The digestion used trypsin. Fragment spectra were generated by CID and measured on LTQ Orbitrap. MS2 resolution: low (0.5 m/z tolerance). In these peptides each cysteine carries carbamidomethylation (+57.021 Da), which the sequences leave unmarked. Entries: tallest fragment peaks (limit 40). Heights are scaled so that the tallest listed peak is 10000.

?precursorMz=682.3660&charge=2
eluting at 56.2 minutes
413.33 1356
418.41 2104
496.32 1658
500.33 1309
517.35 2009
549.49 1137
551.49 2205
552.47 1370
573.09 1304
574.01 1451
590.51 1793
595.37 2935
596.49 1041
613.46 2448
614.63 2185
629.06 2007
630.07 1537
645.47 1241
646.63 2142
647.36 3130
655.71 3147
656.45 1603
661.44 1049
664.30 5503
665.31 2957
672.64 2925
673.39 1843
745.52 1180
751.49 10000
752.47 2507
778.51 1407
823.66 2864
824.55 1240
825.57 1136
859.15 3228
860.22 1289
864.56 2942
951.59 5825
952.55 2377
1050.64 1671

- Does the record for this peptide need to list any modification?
  No.

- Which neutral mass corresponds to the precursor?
  1362.717 Da, where the mass equals 2 times (m/z − 1.00728).

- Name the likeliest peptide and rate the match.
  {"LAEVSISFVNER": "99%"}

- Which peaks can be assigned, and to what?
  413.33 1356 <b4+>
418.41 2104 <y3+>
496.32 1658 <none>
500.33 1309 <b5+>
517.35 2009 <y4+>
549.49 1137 <none>
551.49 2205 <none>
552.47 1370 <none>
573.09 1304 <none>
574.01 1451 <none>
590.51 1793 <y10++>
595.37 2935 <b6-H2O+>
596.49 1041 <b6-H2O+ M+1>
613.46 2448 <b6+>
614.63 2185 <none>
629.06 2007 <none>
630.07 1537 <none>
645.47 1241 <none>
646.63 2142 <none>
647.36 3130 <none>
655.71 3147 <none>
656.45 1603 <none>
661.44 1049 <none>
664.30 5503 <y5+>
665.31 2957 <y5+ M+1>
672.64 2925 <none>
673.39 1843 <precursor-H2O++>
745.52 1180 <none>
751.49 10000 <y6+>
752.47 2507 <y6+ M+1>
778.51 1407 <none>
823.66 2864 <none>
824.55 1240 <none>
825.57 1136 <none>
859.15 3228 <none>
860.22 1289 <none>
864.56 2942 <y7+>
951.59 5825 <y8+>
952.55 2377 <y8+ M+1>
1050.64 1671 <y9+>